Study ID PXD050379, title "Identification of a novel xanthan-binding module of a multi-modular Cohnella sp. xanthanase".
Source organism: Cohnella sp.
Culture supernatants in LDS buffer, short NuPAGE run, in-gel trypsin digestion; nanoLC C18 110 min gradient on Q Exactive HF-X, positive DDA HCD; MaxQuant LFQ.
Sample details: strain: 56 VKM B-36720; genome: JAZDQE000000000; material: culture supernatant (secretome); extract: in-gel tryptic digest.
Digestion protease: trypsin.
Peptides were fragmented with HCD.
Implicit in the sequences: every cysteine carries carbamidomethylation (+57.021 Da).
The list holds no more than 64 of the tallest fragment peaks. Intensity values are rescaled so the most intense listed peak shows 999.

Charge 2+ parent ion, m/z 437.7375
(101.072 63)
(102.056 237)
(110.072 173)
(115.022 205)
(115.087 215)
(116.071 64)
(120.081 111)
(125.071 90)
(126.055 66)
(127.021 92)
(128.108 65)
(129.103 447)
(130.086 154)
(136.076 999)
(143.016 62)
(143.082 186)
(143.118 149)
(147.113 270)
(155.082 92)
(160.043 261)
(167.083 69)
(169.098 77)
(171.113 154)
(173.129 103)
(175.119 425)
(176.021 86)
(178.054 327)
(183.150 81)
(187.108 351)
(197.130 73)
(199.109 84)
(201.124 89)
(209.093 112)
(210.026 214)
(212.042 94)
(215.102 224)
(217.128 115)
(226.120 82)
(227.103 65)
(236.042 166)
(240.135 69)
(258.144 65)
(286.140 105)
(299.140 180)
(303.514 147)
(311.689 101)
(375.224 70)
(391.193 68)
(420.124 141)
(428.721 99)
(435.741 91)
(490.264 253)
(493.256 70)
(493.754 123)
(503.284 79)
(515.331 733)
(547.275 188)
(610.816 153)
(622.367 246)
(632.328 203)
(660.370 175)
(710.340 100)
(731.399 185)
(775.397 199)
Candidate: VDAVVSER, 98%
PTMs: none
Elemental formula: C36H63N11O14
Calculated mass: 873.4556 Da
Mass error: +5.5 ppm
Explained intensity: 19%
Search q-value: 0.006
Protein: Glycoside hydrolase family 3 C-terminal domain-containing protein (KB449_33230, A0ABT6TUG4)
Residues: 659-666
Observed mass: 873.460 Da
Annotation:
102.056  Imm-E
175.119  y1+
187.108  a2+
215.102  b2+
258.144  a3+
286.140  b3+
391.193  y3+
490.264  y4+
660.370  y6+
775.397  y7+